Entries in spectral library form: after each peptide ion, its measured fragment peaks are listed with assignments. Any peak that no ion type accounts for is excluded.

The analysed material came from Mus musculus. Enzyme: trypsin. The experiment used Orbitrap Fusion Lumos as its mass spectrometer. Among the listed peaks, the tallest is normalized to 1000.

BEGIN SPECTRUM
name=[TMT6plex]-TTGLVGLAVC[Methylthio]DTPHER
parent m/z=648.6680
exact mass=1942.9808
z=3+
#mass  Abundance  annotation
110.071  138  imm. H
175.119  130  y1
230.170  246  cleaved tag
489.287  152  b3
538.273  228  y4
574.376  140  a4
602.371  585  b4
639.321  396  y5
701.439  180  b5
754.347  114  y6
758.461  1000  b6
871.544  176  b7
903.344  416  y7
942.581  180  b8
1002.411  210  y8
1073.449  172  y9
END SPECTRUM
Match confidence: 0.99